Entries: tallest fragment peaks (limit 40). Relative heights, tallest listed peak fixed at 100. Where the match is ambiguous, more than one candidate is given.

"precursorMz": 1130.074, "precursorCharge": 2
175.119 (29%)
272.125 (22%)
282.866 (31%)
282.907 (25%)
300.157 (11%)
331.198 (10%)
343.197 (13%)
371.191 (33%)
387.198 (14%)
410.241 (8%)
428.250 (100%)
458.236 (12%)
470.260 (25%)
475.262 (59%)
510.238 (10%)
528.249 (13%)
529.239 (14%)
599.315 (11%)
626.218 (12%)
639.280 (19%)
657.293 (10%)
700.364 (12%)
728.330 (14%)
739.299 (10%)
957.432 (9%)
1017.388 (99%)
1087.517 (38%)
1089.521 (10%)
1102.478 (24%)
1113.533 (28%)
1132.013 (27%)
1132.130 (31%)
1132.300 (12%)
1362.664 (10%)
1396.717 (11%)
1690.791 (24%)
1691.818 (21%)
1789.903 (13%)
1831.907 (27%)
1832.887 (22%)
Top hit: GVDVVVGGHTNTFLYTGNPPSK
Estimated confidence: probable, 90%
Modifications: none
Molecular formula: C101H155N27O32
Intensity explained: 31%
Bonds covered: 8 of 21
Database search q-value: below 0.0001
Protein match: 5'-nucleotidase (Nt5e, P21588)
Protein positions: 237-258
Organism: Rattus norvegicus
Order not shown by the fragments: G1-D3, V6-L14, G17-N18, P20-K22
Annotation:
b3 272.125
y3 331.198
a4 343.197
b4 371.191
y4-H2O 410.241
y4 428.250
b5 470.260
y6 599.315
y7 700.364
b14 1396.717
y17 1789.903
b18 1831.907

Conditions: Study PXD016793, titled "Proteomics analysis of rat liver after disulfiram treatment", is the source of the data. Derived from Rattus norvegicus. The sample: strain: Sprague-Dawley; material: liver; treatment: disulfiram; dose: 100 mg/kg body weight; medium: standard diet; time: 12 weeks. Protease: trypsin. Instrument used: Q Exactive. Fragmentation used: HCD.